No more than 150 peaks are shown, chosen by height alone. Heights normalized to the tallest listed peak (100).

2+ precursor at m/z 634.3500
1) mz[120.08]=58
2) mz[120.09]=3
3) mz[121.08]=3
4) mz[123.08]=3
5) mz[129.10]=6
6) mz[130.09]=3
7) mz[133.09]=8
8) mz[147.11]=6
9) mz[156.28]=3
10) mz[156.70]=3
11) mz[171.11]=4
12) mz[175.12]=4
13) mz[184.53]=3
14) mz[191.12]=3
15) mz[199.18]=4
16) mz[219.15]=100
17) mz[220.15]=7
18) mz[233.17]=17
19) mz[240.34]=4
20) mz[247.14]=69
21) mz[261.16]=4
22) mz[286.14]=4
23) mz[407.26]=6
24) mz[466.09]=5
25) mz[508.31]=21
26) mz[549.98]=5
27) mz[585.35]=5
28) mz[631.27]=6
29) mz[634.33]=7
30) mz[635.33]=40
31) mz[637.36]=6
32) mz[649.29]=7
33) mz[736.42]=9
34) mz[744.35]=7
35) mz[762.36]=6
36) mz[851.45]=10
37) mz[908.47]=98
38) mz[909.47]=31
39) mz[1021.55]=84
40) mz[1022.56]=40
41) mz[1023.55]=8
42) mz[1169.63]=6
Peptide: VFLGN[+0.9840]VETFIK
Confidence: high
Next best: none found
Mods: deamidation on N5; Source protein: Elongator complex protein 1 (ELP1, O95163); Neutral mass: 1266.685 Da; Stretches of unproven order: V1-F2, F9-I10
Annotation: y1 +K = 147.11 | y3 +FI = 407.26 | y4 +T = 508.31 | y5 +E = 637.36 | y6 +V = 736.42 | y7 +N[+0.9840] = 851.45 | y8 +G = 908.47 | y9 +L = 1021.55 | b2 +VF = 247.14 | y1-18 = 129.10 | y1-17 = 130.09 | a2 = 219.15 | int(LG) = 171.11 | int(FL-28) = 233.17 | int(FL) = 261.16 | int(LGN[+0.9840]) = 286.14 | Imm-F = 120.08 | Imm-F iso1 = 121.08 | a2 iso1 = 220.15 | y8 iso1 = 909.47 | y9 iso1 = 1022.56 | y9 iso2 = 1023.55

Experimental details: The sample analysed here came from Homo sapiens. Conditions of this sample: run type: fraction series; strain: HEK293; material: cells; fraction: 15. Digested with trypsin. MS/MS fragmentation: HCD.